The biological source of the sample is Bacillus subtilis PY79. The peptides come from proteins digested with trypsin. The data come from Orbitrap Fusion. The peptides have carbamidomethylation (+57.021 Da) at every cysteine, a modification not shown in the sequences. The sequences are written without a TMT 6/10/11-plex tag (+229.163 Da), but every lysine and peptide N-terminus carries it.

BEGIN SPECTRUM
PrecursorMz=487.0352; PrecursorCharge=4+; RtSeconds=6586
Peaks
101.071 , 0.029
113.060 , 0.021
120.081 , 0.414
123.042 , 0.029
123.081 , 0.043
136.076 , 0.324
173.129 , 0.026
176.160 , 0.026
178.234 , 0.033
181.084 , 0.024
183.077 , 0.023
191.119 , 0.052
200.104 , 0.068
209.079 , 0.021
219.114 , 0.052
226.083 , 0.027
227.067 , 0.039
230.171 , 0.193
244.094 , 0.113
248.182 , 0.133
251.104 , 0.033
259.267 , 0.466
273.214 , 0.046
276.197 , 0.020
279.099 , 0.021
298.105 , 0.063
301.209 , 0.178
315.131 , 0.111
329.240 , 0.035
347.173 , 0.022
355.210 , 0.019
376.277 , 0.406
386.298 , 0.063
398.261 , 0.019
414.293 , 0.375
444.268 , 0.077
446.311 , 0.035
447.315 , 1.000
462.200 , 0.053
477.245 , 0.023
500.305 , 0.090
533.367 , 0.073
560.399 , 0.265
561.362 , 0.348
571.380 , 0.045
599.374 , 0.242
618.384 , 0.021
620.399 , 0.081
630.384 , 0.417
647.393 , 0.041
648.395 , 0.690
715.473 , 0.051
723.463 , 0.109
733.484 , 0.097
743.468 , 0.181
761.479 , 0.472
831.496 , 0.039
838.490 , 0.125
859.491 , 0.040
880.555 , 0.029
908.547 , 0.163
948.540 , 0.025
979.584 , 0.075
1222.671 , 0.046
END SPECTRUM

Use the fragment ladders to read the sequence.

The neutral mass of the precursor (m/z 487.0352, 4+) is 1944.112 Da.

The y series is read from the C-terminus and starts from water plus a proton (19.018):
y1 376.277: +357.259 = K(+229.16)
y2 447.315: +71.038 = A
y3 560.399: +113.084 = L/I
y4 723.463: +163.064 = Y
y5 838.490: +115.027 = D
From the last y ion to the whole peptide (MH+): 1106.63 = an unread stretch

b-ion series, N-terminus onward, starting at 1.007 (a proton):
b1 301.209: +300.202 = A with the terminal +229.16
b2 414.293: +113.084 = L/I
b3 561.362: +147.069 = F
b4 648.395: +87.033 = S
b5 761.479: +113.084 = L/I
b6 908.547: +147.068 = F
b7 979.584: +71.037 = A
b9 1222.671: +243.087 = possibly D + Q, or E + N, or G + W

The complement of y 838.490 lies 128.05 from b 979.584: Q

Peptide matched to the spectrum: ALFSIFAQDYLAK, computed mass 1944.113 Da. Caveat: nothing in these steps tells L from I.

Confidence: 99%
Peak identities: 376.277: y(1) | 447.315: y(2) | 560.399: y(3) | 723.463: y(4) | 838.490: y(5) | 301.209: b(1) | 414.293: b(2) | 561.362: b(3) | 648.395: b(4) | 761.479: b(5) | 908.547: b(6) | 979.584: b(7) | 1222.671: b(9) | 948.540: y(6)-H2O | 630.384: b(4)-H2O | 743.468: b(5)-H2O | 273.214: a(1) | 386.298: a(2) | 533.367: a(3) | 620.399: a(4) | 733.484: a(5) | 880.555: a(6) | 191.119: int(FA-CO) | 200.104: int(AQ) | 219.114: int(FA) | 244.094: int(QD) | 251.104: int(DY-CO) | 279.099: int(DY) | 315.131: int(AQD) | 347.173: int(FAQ) | 462.200: int(FAQD) | 101.071: immonium Q | 120.081: immonium F | 136.076: immonium Y | 230.171: cleaved tag